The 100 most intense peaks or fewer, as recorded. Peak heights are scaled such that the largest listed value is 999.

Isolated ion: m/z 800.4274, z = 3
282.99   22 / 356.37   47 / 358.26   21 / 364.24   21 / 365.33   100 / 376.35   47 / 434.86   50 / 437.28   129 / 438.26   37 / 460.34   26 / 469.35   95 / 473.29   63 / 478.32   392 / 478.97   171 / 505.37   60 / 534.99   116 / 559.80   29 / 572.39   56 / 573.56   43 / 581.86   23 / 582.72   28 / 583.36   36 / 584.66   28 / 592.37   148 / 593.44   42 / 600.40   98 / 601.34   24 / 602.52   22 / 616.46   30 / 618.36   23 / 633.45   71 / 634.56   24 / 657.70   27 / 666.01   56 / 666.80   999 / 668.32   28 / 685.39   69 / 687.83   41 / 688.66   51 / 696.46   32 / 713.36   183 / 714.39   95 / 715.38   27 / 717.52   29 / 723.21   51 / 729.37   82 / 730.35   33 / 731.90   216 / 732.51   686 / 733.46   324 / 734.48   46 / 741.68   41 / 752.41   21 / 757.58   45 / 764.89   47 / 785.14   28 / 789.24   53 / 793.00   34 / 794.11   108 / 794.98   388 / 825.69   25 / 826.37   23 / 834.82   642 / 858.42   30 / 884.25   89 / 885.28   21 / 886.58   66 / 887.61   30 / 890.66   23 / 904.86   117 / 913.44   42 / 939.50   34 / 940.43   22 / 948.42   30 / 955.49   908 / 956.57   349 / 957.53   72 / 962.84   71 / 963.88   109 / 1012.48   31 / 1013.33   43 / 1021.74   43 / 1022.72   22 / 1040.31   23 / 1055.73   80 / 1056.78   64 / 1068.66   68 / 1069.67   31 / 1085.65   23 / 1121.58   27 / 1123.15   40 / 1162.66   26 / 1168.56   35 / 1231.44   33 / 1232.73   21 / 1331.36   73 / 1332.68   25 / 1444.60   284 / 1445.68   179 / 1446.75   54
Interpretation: (+229.16)-QFQVPGPGQYIPEHSEK(+229.16)
Match probability: 99%
Elemental formula: C104[13C]8H169N25[15N]2O31
Monoisotopic mass: 2398.2687 Da
Share of listed intensity explained: 55%
Protein match: Tripartite motif containing 35-30 (cimap1b, A0A671YE86)
Residues: 99-115
Residues the ladder does not order: Q1-Q3, P5-G6, P7-Q9, S15-E16
Interpreted peaks: 666.80 (b10^2), 955.49 (y6), 732.51 (b4), 834.82 (y13^2), 478.32 (y6^2), 956.57 (y6 isotope), 733.46 (b4 isotope), 592.37 (y3), 904.86 (b14^2), 534.99 (y7^2), 365.33 (y4^2), 884.25 (y14^2), 729.37 (y4), 633.45 (b3), 1068.66 (y7), 886.58 (b6), 376.35 (y1), 593.44 (y3 isotope), 1168.56 (b9), 730.35 (y4 isotope), 1069.67 (y7 isotope), 887.61 (b6 isotope), 858.42 (y5), 634.56 (b3 isotope)

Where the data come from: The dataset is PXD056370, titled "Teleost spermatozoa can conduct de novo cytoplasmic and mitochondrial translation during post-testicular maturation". Sampled organism(s): Sparus aurata. The proteins had been digested by trypsin. Tandem mass spectra were obtained by CID. Fragments were measured at unit resolution, so match them within 0.5 m/z.